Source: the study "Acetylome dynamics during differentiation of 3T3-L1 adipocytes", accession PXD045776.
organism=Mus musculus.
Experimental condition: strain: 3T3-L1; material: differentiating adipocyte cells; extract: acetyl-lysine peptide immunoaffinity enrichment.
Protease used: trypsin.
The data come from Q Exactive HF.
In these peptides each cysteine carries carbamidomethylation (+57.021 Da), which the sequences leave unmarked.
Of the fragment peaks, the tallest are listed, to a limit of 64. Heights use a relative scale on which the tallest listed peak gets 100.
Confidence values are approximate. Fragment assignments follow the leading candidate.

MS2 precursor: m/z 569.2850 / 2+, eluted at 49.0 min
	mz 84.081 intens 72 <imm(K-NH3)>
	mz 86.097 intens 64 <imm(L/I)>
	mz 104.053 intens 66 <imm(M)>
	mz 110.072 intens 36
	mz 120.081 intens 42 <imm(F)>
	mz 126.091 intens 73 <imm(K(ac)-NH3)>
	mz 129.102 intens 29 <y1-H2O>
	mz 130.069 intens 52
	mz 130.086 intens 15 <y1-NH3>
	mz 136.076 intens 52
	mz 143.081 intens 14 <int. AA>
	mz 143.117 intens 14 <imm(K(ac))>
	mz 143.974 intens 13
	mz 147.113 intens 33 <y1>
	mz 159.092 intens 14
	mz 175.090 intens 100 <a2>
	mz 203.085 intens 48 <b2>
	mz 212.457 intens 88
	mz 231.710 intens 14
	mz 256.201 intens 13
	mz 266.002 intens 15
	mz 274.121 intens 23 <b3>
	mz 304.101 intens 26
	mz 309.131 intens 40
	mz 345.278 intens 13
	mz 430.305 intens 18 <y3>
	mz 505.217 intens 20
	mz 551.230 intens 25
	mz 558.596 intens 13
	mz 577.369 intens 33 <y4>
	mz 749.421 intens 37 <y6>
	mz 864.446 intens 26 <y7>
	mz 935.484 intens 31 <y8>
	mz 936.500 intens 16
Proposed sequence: MAADGDFK[+42.0106]IK, 99%
Mods: acetylation on K8; Molecular formula: C50H80N12O16S; Calculated monoisotopic mass: 1136.5536 Da; Explained intensity: 62%; Cleavages seen: 6 of 9; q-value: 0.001; Taxon: Mus musculus; Termini: one end was not made by the enzyme